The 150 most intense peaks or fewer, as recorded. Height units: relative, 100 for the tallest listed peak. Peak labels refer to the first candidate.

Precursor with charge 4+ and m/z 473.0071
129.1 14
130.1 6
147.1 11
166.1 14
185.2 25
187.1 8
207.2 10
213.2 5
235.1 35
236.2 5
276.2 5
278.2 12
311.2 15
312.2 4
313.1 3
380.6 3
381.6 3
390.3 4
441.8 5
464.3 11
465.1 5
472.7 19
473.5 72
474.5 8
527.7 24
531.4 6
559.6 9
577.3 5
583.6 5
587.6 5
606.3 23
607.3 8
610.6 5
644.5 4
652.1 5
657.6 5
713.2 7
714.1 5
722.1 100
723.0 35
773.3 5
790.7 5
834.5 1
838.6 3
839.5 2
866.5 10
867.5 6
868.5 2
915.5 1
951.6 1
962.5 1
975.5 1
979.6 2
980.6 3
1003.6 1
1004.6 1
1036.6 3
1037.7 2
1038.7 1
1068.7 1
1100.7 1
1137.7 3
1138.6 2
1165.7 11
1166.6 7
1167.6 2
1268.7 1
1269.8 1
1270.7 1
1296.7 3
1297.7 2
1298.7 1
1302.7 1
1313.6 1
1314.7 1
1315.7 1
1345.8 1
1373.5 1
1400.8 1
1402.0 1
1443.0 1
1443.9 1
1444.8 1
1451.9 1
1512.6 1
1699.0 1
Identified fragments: y1 +K = 147.1, y2 +M = 278.2, y4 +GE = 464.3, y5 +I = 577.3, y13²⁺ = 722.1, y14²⁺ +H = 790.7, y15³⁺ +P = 559.6, b2 +VL = 213.2, y1-H2O = 129.1, y3-NH3 = 390.3, b11-H2O = 1165.7, b11-H2O²⁺ = 583.6, a2 = 185.2
Proposed peptide: VLPHPNRIQAGEIGEMK
P(correct): 99%
Cleavages seen: 7 of 16
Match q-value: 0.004
Protein match: Y-box-binding protein 3 (YBX3, P16989)
Organism: Homo sapiens
Order not fixed by the main ion series: V1-L2, P5-E12, G14-E15

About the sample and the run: The specimen is from Homo sapiens. The study asks which proteins associate with the CTP synthetase CTPS1. GFP-tagged CTPS1 or GFP alone was stably expressed in CTPS1-knockout HEK293T cells and pulled down with anti-GFP beads for interactor identification by LC-MS/MS, with four independent samples per bait. Experimental condition: strain: HEK293T; material: cells; extract: GFP-Trap immunoprecipitate, on-bead tryptic digest. enzyme=trypsin. The mass spectrometer used was Orbitrap Fusion, with HCD as the fragmentation method. Fragment masses are of low resolution, good to about 0.5 m/z.